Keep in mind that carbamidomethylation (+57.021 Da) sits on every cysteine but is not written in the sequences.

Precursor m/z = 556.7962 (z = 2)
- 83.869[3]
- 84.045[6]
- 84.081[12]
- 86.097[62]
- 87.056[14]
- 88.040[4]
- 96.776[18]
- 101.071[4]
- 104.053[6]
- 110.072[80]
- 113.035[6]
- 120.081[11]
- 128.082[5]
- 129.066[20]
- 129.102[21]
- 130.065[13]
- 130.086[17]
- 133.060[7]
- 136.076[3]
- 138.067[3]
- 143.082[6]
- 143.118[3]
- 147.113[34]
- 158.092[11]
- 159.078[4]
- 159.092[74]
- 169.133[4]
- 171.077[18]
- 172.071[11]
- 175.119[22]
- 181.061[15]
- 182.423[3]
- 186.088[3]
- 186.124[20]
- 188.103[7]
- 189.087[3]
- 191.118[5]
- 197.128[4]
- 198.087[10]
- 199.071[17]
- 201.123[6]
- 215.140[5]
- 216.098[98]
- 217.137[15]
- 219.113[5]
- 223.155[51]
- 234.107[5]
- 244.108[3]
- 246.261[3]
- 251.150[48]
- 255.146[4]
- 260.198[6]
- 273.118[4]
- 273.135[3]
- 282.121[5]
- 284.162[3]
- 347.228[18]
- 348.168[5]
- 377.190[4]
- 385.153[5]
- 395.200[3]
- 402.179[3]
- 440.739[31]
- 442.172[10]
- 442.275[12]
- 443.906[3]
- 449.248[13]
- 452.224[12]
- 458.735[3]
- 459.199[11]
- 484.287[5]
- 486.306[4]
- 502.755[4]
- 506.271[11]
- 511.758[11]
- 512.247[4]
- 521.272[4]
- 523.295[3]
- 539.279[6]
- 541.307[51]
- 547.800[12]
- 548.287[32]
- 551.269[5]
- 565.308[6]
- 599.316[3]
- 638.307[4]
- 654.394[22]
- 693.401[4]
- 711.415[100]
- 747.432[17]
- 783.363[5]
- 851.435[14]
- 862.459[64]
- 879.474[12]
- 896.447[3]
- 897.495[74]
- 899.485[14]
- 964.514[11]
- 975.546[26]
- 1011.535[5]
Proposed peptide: TNWGIGHSLK - tentative, 50%; else TNWGIGHSIK - tentative, 50%
The I/L forms fit the peaks equally well.
Explained peaks for the first candidate:
84.081 K-NH3 immonium
86.097 L/I immonium
87.056 N immonium
110.072 H immonium
129.102 y1-H2O
130.086 y1-NH3
147.113 y1
159.092 W immonium
188.103 a2
198.087 b2-H2O
199.071 b2-NH3
201.123 internal SL
216.098 b2
244.108 internal WG
260.198 y2
282.121 internal GHS
347.228 y3
385.153 b3-NH3
402.179 b3
440.739 y8-NH3++
442.172 b4-NH3
449.248 y8++
459.199 b4
484.287 y4
506.271 y9++
523.295 y5-H2O
541.307 y5
548.287 parent-NH3++
654.394 y6
693.401 y7-H2O
711.415 y7
897.495 y8
1011.535 y9

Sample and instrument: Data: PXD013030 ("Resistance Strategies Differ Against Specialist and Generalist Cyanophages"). Conditions of this sample: organism: Synechococcus; treatment: cyanophage infection. For digestion, trypsin was used. Tandem mass spectra were obtained on Q Exactive by means of HCD fragmentation.